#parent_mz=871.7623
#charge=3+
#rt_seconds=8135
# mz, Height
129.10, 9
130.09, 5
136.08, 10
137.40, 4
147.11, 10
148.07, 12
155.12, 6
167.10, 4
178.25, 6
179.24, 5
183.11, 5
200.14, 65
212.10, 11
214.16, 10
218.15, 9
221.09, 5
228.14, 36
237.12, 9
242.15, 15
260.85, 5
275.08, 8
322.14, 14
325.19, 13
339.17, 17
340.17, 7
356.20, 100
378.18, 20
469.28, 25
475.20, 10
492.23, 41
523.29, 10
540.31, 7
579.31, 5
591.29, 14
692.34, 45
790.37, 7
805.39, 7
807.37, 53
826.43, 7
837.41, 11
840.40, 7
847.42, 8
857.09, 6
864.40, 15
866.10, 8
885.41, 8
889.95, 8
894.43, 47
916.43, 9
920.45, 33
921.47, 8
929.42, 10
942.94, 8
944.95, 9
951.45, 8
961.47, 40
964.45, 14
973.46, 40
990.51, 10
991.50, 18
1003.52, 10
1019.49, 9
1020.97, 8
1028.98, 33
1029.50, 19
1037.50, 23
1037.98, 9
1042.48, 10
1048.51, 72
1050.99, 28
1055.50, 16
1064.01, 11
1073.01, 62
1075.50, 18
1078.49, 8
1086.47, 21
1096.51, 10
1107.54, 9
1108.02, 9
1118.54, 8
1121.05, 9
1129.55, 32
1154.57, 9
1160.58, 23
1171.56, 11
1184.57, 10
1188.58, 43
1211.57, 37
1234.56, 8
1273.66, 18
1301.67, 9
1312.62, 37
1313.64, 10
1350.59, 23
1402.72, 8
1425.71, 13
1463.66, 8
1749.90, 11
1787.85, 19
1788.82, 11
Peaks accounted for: none
Top candidate: unknown
Measured neutral mass: 2612.265 Da

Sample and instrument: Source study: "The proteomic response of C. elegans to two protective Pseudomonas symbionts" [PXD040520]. In terms of species, the sample is from Caenorhabditis elegans. The sample: material: whole body; genotype: wild type; treatment: Pseudomonas lurida MYb11; time: 12 h post L4 (young adult); medium: peptone-free medium plates. Proteins were proteolysed with trypsin. How were the spectra acquired? On Orbitrap Fusion Lumos, using HCD.